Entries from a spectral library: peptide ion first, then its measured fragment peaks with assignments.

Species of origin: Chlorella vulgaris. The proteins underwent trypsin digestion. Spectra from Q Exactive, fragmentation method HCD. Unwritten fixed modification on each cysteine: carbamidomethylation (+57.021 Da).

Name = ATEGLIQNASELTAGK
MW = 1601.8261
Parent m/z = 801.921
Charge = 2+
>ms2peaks
101.07,47.5% <imm. Q> | 102.06,24.0% <imm. E> | 112.05,38.0% | 120.08,100.0% | 127.09,15.0% | 129.10,97.3% <y1-H2O> | 130.09,20.0% <y1-NH3> | 133.04,44.4% | 136.08,54.2% | 141.07,17.5% |
141.10,17.4% | 143.12,14.3% | 145.10,34.2% <a2> | 147.11,48.4% <y1> | 155.08,50.6% <b2-H2O> | 169.10,17.7% | 173.09,52.1% <b2> | 175.12,64.2% | 185.09,15.4% | 187.07,22.0% <int(EG)> |
201.12,44.3% | 204.13,74.1% <y2> | 212.10,14.6% | 223.11,50.3% | 226.12,15.0% | 231.10,15.2% <int(TE)> | 232.07,15.5% | 244.09,15.5% | 251.07,14.3% | 251.10,15.2% |
258.14,15.9% <y3-NH3> | 275.17,46.5% <y3> | 284.12,17.9% <b3-H2O> | 288.12,20.9% <int(TEG)> | 300.15,37.1% <int(EGL)> | 320.12,44.7% | 325.19,18.8% | 341.14,22.7% <b4-H2O> | 359.16,55.2% <b4> | 376.22,55.4% <y4> |
391.16,16.2% | 411.13,16.4% | 444.24,53.8% <a5> | 454.23,50.5% <b5-H2O> | 472.24,20.0% <b5> | 489.30,24.2% <y5> | 705.38,40.2% <y7> | 776.41,18.6% <y8> | 788.46,18.7% | 890.45,72.3% <y9> |
904.50,17.1% | 932.47,15.2% | 1001.49,58.0% <y10-NH3> | 1004.52,42.3% | 1005.54,74.2% | 1006.53,15.8% | 1018.52,99.6% <y10> | 1019.51,52.0% | 1118.60,41.8% | 1131.61,75.5% <y11> |
1132.59,42.8% | 1189.66,15.5% | 1190.61,17.9% | 1302.70,15.8%
$$$$
Probability correct: 0.99

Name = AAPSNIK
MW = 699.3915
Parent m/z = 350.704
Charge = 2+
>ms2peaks
101.07,4.3% | 115.09,95.4% <a2> | 116.07,1.7% | 129.07,2.2% | 129.10,23.1% <y1-H2O> | 130.09,12.2% <y1-NH3> | 139.09,1.7% | 141.10,2.0% <int(AP-CO)> | 143.08,38.6% <b2> | 147.11,20.3% <y1> |
157.10,3.8% <int(PS-CO)> | 157.13,2.9% | 167.08,3.3% <int(PS-H2O)> | 169.10,2.3% <int(AP)> | 175.12,5.7% | 185.09,6.2% <int(PS)> | 200.14,6.4% <int(NI-CO)> | 202.08,14.8% <int(SN)> | 228.13,2.0% <int(NI)> | 242.19,2.4% <y2-H2O> |
258.14,1.7% | 260.20,8.6% <y2> | 279.67,100.0% <y5++> | 279.70,1.2% | 281.12,18.6% <int(PSN-H2O)> | 287.17,1.8% | 299.14,50.0% <int(PSN)> | 309.03,1.0% | 315.17,3.0% <int(SNI)> | 343.19,2.6% |
357.21,3.5% <y3-NH3> | 367.20,1.8% | 374.24,12.5% <y3> | 384.22,26.3% | 394.21,2.0% | 395.19,2.0% | 412.22,16.5% <int(PSNI)> | 429.22,1.0% | 430.23,3.6% | 443.26,3.5% <y4-H2O> |
444.25,2.5% <y4-NH3> | 461.27,56.5% <y4> | 471.26,2.5% | 515.28,1.9% | 540.31,5.0% <y5-H2O> | 541.31,2.3% | 546.30,2.0% | 558.33,63.6% <y5> | 629.36,2.3% <y6>
$$$$
Probability correct: 0.99